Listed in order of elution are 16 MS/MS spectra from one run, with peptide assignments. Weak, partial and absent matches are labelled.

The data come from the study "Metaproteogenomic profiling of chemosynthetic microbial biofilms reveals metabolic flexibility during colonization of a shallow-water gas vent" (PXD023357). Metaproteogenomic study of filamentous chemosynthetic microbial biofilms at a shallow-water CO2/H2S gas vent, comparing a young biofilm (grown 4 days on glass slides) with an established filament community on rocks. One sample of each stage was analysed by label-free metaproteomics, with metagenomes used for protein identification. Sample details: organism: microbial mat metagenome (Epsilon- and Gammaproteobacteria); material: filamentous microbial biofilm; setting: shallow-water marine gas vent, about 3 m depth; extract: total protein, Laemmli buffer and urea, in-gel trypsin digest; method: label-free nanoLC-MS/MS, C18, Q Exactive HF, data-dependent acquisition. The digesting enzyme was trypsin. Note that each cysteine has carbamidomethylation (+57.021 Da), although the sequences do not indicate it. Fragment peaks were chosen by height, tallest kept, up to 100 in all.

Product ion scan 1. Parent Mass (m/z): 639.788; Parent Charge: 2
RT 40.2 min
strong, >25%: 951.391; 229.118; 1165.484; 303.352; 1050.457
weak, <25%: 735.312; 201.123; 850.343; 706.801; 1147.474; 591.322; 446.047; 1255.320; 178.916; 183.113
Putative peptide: IDVTN[Deamidated]NTDEEK (prob. 0.90); IDVTNN[Deamidated]TDEEK (prob. 0.05)
Elemental formula: C51H83N13O25; Matched intensity: 73%
Labelled peaks for the first candidate: y8 (951.39); b2 (229.12); y10 (1165.48); y9 (1050.46); y6 (735.31); a2 (201.12); y7 (850.34); y10-H2O (1147.47)

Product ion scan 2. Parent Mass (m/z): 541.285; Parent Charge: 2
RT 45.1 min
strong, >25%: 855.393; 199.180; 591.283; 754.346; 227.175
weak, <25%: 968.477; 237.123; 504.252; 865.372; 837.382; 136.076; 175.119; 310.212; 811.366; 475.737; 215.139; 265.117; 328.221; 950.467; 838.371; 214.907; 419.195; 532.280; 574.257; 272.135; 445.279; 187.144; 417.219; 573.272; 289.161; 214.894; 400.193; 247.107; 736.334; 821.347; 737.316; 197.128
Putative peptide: ILTYSSQNR (prob. 0.99)
Elemental formula: C46H76N14O16; Matched intensity: 94%
Labelled peaks: y7 (855.39); a2 (199.18); y5 (591.28); y6 (754.35); b2 (227.18); y8 (968.48); int. TY-CO (237.12); y4 (504.25); y7-H2O (837.38); immonium Y (136.08); y1 (175.12); b3-H2O (310.21); y8-H2O²⁺ (475.74); int. LT (215.14); int. TY (265.12); b3 (328.22); y8-H2O (950.47); y7-NH3 (838.37); y7-H2O²⁺ (419.20); precursor-H2O²⁺ (532.28); y5-NH3 (574.26); y2-NH3 (272.14); int. LT-CO (187.14); y3 (417.22); y5-H2O (573.27); y2 (289.16); y3-NH3 (400.19); int. TY-H2O (247.11); y6-H2O (736.33); y6-NH3 (737.32); int. LT-H2O (197.13)

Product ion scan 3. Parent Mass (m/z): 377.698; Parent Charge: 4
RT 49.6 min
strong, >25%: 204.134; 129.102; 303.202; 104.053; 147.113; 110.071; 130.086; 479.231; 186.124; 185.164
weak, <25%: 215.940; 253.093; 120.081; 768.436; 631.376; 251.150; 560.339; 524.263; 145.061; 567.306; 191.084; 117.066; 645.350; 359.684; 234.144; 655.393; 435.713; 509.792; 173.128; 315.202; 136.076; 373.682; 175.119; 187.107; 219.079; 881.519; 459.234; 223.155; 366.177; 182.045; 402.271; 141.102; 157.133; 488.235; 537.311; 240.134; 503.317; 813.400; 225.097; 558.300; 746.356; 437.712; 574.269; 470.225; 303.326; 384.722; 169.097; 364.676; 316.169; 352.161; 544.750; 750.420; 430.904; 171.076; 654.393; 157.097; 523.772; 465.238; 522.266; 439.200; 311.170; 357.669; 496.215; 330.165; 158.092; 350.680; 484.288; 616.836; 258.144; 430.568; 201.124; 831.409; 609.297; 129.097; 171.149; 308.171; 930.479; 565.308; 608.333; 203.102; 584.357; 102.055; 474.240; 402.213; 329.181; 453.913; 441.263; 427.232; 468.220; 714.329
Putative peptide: unknown

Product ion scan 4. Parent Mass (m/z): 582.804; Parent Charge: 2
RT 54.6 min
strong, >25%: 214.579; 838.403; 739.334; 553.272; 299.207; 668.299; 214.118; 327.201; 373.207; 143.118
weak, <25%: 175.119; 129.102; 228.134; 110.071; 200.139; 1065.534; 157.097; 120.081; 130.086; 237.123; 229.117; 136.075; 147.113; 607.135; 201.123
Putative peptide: VGGIVAN[Deamidated]NTYR (prob. 0.95)
Elemental formula: C50H81N15O17; Matched intensity: 69%
Labelled peaks: y7 (838.40); y6 (739.33); y4 (553.27); a4 (299.21); y5 (668.30); b3 (214.12); b4 (327.20); y1 (175.12); a2 (129.10); int. GGI (228.13); y10 (1065.53); b2 (157.10); immonium Y (136.08)

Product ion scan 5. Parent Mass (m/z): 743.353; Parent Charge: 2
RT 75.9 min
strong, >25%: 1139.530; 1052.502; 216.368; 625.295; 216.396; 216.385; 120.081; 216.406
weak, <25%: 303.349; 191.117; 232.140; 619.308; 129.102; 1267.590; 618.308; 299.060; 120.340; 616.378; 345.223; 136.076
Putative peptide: FAQSGSEM[Dioxidation]SALLGR (prob. 0.40)
Labelled peaks: y11 (1139.53); y10 (1052.50); y12-H2O²⁺ (625.30); immonium F (120.08); a2 (191.12); y2 (232.14); y12 (1267.59); y6 (616.38); y3 (345.22)

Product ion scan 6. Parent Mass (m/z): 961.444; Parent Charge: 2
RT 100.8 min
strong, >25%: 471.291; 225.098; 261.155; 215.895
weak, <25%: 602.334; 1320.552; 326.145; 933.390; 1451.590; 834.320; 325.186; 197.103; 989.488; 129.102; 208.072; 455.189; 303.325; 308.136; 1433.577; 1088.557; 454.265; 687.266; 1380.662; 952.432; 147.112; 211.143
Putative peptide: SHTESYQVCS[Formyl]LMPINK (prob. 0.80); SHTES[Formyl]YQVCSLMPINK (prob. 0.05)
Labelled peaks for the first candidate: y4 (471.29); b2 (225.10); y2 (261.16); y5 (602.33); b11 (1320.55); b3 (326.15); b12 (1451.59); int. PIN (325.19); a2 (197.10); y1-H2O (129.10); b4 (455.19); b3-H2O (308.14); b12-H2O (1433.58); y4-NH3 (454.27); b6-H2O (687.27); y11 (1380.66); precursor-H2O²⁺ (952.43); y1 (147.11); int. PI (211.14)

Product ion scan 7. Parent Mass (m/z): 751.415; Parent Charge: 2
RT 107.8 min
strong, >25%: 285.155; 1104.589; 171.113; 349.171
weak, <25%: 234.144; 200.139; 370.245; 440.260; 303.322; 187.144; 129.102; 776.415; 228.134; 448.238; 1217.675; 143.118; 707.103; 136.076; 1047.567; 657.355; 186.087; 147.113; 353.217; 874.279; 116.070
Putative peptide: VANIGGTITNIVN[Deamidated]SK (prob. 0.99)
Elemental formula: C64H112N18O23; Matched intensity: 78%
Labelled peaks: b3 (285.16); y11 (1104.59); b2 (171.11); y3 (349.17); y2 (234.14); int. NI-CO (200.14); y1-H2O (129.10); y7 (776.42); int. NI (228.13); y4 (448.24); y12 (1217.68); a2 (143.12); y10 (1047.57); y6-H2O (657.36); int. AN (186.09); y1 (147.11)

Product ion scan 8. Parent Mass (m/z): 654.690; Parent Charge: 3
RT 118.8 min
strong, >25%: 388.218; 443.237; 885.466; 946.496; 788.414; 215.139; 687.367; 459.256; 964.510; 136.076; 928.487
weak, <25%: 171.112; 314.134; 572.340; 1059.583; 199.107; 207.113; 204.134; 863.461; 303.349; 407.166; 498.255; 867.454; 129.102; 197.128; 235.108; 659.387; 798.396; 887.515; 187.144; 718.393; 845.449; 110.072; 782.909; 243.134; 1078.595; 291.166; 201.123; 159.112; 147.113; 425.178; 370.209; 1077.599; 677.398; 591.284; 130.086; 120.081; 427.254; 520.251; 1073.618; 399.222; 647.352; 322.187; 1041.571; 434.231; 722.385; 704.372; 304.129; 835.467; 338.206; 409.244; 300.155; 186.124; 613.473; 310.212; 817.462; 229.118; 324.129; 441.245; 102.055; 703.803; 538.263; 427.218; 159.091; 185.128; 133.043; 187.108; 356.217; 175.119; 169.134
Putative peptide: E[Methyl]LVALHGETIPTDIAPSGK (prob. 0.60)
Labelled peaks: y4 (388.22); y9²⁺ (443.24); y9 (885.47); b9-H2O (946.50); y8 (788.41); int. TI (215.14); y7 (687.37); y5 (459.26); b9 (964.51); int. VA (171.11); int. PTD (314.13); y6 (572.34); b10-H2O (1059.58); int. PT (199.11); y2 (204.13); b8 (863.46); int. PTDIA (498.26); y9-H2O (867.45); y1-H2O (129.10); int. TI-H2O (197.13); b6-H2O (659.39); int. TI-CO (187.14); b8-H2O (845.45); immonium H (110.07); b10 iso1 (1078.60); y3 (291.17); int. DI-CO (201.12); y1 (147.11); int. HGET (425.18); y4-H2O (370.21); b10 (1077.60); b6 (677.40); y1-NH3 (130.09); b4 (427.25); int. ALH (322.19); y9-H2O²⁺ (434.23); a8 (835.47); b3-H2O (338.21); b4-H2O (409.24); int. DIA (300.16); y2-H2O (186.12); int. DI (229.12); int. HGE (324.13); y5-H2O (441.25); immonium E (102.06); int. IPTD (427.22); int. AL (185.13); y2-NH3 (187.11); b3 (356.22)

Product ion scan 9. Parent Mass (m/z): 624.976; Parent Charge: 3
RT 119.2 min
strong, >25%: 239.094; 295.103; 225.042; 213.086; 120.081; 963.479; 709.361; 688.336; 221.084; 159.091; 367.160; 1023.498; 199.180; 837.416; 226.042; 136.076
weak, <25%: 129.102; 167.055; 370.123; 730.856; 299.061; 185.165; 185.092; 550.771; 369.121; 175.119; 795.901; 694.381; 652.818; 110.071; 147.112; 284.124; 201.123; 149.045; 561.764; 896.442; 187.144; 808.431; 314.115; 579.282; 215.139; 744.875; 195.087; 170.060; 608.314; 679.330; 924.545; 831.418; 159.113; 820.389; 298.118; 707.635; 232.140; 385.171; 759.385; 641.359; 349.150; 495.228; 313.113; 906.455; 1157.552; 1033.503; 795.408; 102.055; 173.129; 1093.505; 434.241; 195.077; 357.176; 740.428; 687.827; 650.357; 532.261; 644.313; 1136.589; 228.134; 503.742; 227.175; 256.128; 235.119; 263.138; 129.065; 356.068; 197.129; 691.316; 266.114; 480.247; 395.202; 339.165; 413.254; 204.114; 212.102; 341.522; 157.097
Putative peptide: [Delta:H(2)C(2)]-EGATIAFGHGFNIHYGR (prob. 0.85)
Matched intensity: 33%
Labelled peaks: b2 (213.09); immonium F (120.08); y8 (963.48); y12²⁺ (688.34); b4-H2O (367.16); immonium Y (136.08); b14-H2O²⁺ (730.86); a2 (185.09); y9²⁺ (550.77); y1 (175.12); y11²⁺ (652.82); immonium H (110.07); b3 (284.12); y10²⁺ (579.28); y13²⁺ (744.88); y2 (232.14); b4 (385.17); y6 (759.39); y7 (906.46); y10 (1157.55); y14²⁺ (795.41); immonium E (102.06); b2-H2O (195.08); a4 (357.18); y4 (532.26); a3 (256.13); b3-H2O (266.11); b5-H2O (480.25); y3 (395.20)

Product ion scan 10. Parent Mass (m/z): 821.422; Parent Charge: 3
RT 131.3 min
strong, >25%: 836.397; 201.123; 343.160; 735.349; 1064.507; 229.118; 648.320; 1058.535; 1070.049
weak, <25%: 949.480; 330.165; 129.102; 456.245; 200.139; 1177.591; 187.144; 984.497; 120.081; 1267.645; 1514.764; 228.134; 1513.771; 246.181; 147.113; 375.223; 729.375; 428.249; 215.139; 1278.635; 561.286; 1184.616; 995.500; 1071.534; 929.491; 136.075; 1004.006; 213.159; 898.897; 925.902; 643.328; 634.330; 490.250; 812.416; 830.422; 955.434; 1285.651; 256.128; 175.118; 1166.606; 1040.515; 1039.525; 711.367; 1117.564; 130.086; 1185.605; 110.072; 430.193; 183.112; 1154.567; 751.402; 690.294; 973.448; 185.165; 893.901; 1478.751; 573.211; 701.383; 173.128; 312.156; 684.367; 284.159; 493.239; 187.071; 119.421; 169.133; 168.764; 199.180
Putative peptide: no confident match

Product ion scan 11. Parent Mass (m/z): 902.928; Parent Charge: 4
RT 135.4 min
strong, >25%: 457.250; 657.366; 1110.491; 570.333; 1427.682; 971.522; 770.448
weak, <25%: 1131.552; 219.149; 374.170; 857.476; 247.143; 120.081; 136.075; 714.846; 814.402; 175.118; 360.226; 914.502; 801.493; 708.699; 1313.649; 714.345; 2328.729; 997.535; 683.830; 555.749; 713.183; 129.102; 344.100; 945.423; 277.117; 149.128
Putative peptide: FVIISGHGSVSDNNPFESALDCGACGGSISLPNAR at M+3 (prob. 0.90)
Elemental formula: C152H237N45O53S2; Matched intensity: 78%
Labelled peaks: y4 (457.25); y6 (657.37); y5 (570.33); b14 (1427.68); y10 (971.52); y7 (770.45); y11 (1131.55); a2 (219.15); int. PFE (374.17); y8 (857.48); b2 (247.14); immonium F (120.08); b14²⁺ iso1 (714.85); y1 (175.12); b3 (360.23); y9 (914.50); b13 (1313.65); b14²⁺ (714.35); b10 (997.54); int. FE (277.12)

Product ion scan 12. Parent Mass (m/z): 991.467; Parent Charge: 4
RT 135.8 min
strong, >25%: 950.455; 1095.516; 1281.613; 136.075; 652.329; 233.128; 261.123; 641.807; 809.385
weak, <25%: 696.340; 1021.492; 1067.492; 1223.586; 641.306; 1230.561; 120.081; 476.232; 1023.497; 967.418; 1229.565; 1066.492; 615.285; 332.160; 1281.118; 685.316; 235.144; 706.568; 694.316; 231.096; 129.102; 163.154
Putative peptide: FHHISTDEVYGTLN[Deamidated]ETDLFTEKTPYAPNSPYSASK at M+2 (prob. 0.55)
Labelled peaks: y9 (950.46); y12 (1281.61); immonium Y (136.08); y6 (652.33); int. PY-CO (233.13); int. PY (261.12); y12²⁺ iso1 (641.81); y10 (1021.49); b9 iso1 (1067.49); y12²⁺ (641.31); b10 iso1 (1230.56); immonium F (120.08); b8 (967.42); b10 (1229.57); b9 (1066.49); b10²⁺ (615.29); int. PYA (332.16); b12-H2O²⁺ (685.32); b12²⁺ (694.32); int. ET (231.10); y1-H2O (129.10)

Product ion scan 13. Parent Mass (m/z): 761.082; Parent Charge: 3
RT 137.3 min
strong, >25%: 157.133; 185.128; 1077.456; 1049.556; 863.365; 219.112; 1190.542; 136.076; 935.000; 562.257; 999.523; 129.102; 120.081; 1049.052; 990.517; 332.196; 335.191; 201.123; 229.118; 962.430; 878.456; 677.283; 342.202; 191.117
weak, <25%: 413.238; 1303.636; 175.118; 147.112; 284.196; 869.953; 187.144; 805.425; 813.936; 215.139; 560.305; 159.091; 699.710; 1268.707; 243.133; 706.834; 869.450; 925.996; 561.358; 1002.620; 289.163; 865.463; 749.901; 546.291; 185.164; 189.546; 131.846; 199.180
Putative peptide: ALVELENTE[Methyl]HELKEALLSTK (prob. 0.40); ALVELENTEHE[Methyl]LKEALLSTK (prob. 0.20); ALVELE[Methyl]NTEHELKEALLSTK (prob. 0.15); ALVELENTEHELKE[Methyl]ALLSTK (prob. 0.05)
Labelled peaks for the first candidate: a2 (157.13); b2 (185.13); y18²⁺ iso1 (1049.56); y16²⁺ (935.00); y17²⁺ (999.52); y1-H2O (129.10); y18²⁺ (1049.05); y17-H2O²⁺ (990.52); y3 (335.19); y15²⁺ (878.46); int. LVE (342.20); b4 (413.24); y1 (147.11); b3 (284.20); y15-H2O²⁺ iso1 (869.95); y14-NH3²⁺ (805.43); y14²⁺ (813.94); y3-H2O²⁺ (159.09); y18³⁺ (699.71); y11 (1268.71); y15-H2O²⁺ (869.45); y16-H2O²⁺ (926.00); y5 (561.36); y9 (1002.62)

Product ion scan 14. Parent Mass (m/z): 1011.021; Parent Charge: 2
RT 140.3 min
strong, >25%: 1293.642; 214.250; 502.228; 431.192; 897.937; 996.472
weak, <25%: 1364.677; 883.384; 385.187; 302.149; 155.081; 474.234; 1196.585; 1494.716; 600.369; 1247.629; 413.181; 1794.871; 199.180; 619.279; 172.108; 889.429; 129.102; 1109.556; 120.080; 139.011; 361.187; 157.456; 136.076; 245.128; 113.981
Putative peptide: LIPGFEAPSILTYSS[Formyl]QNR (prob. 0.20); LIPGFEAPSILTYS[Formyl]SQNR (prob. 0.20)
Labelled peaks for the first candidate: y11 (1293.64); int. PGFEA (502.23); int. PGFE (431.19); y16²⁺ (897.94); y8 (996.47); y12 (1364.68); y7 (883.38); int. PGF (302.15); int. PG (155.08); y10 (1196.59); y16 (1794.87); a2 (199.18); y5 (619.28); y16-NH3²⁺ (889.43); y9 (1109.56); immonium F (120.08); immonium Y (136.08)

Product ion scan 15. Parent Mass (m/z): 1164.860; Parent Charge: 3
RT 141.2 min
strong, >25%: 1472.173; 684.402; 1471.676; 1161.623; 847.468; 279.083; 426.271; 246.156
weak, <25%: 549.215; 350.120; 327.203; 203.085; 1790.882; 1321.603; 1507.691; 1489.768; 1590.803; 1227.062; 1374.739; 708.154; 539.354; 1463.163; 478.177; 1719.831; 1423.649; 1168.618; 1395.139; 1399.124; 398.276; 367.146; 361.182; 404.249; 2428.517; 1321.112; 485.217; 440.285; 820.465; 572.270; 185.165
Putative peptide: M[Oxidation]MAQAPGFSTAWENSLQEAEREYEANESGLK at M+2 (prob. 0.30); MM[Oxidation]AQAPGFSTAWENSLQEAEREYEANESGLK at M+2 (prob. 0.25)
Labelled peaks for the first candidate: y26²⁺ iso1 (1472.17); y26²⁺ (1471.68); b2 (279.08); b5 (549.22); b3 (350.12); y23²⁺ iso1 (1321.60); y21²⁺ (1227.06); y26-NH3²⁺ (1463.16); b4 (478.18); y4 (404.25); y23²⁺ (1321.11); b5-CH4SO (485.22)

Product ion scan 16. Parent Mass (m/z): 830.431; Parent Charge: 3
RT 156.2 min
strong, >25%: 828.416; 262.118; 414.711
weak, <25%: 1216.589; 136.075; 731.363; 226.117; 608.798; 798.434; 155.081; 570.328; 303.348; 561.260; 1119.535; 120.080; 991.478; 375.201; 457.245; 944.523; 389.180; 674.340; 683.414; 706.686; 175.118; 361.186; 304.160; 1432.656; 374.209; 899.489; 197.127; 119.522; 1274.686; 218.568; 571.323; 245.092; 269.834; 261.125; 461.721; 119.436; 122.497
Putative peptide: FNIPVLM[Oxidation]LIDTPGAYPGLGAEER (prob. 0.95)
Elemental formula: C113H177N27O34S; Matched intensity: 88%
Labelled peaks: y8 (828.42); b2 (262.12); y8²⁺ (414.71); y12 (1216.59); immonium Y (136.08); y7 (731.36); int. PGA (226.12); y12²⁺ (608.80); int. PG (155.08); int. PVLM[Oxidation]L (570.33); y5 (561.26); y11 (1119.54); immonium F (120.08); y9 (991.48); b3 (375.20); int. PVLM[Oxidation] (457.25); b8 (944.52); int. PGAY (389.18); y6 (674.34); int. PVLM[Oxidation]LI (683.41); y1 (175.12); y2 (304.16); y14 (1432.66); int. LM[Oxidation]L (374.21); int. PV (197.13); b5 (571.32); b2-NH3 (245.09); int. LM[Oxidation] (261.13)